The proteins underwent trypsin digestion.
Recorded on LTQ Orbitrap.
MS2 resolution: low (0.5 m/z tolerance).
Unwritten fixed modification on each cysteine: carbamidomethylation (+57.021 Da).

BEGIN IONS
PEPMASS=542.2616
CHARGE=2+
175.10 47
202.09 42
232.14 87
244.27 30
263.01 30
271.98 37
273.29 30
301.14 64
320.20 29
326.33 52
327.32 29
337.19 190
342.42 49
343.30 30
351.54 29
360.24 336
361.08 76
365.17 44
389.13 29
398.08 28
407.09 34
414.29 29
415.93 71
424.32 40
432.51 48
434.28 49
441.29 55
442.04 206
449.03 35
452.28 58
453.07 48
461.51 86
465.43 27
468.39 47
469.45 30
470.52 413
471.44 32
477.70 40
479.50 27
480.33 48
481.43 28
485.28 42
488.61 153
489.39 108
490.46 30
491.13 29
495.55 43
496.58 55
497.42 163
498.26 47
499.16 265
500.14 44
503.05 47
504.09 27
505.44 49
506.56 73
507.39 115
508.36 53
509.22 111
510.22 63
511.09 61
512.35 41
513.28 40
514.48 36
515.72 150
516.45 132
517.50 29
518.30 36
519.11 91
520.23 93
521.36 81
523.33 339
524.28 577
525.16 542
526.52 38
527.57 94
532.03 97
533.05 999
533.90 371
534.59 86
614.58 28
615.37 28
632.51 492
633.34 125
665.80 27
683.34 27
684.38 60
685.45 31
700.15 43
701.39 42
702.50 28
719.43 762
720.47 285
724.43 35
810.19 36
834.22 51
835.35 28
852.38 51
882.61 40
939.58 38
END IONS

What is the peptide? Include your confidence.
SGGYSSGKQGR
Reliability: almost certain, 99%

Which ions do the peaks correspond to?
  175.10 y1
  232.14 y2
  360.24 y3
  488.61 y4
  632.51 y6
  719.43 y7
  882.61 y8
  442.04 y8++
  939.58 y9
  470.52 y9++
  499.16 y10++
  202.09 b3
  365.17 b4
  452.28 b5
  724.43 b8
  852.38 b9
  461.51 y9-H2O++
  434.28 b5-H2O
  337.19 a4
  533.05 prec-H2O++
  361.08 y3 13C
  633.34 y6 13C
  720.47 y7 13C

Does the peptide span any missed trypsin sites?
1; cleavage was missed after K8.

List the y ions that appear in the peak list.
y1, y2, y3, y4, y6, y7, y8, y9 and y10.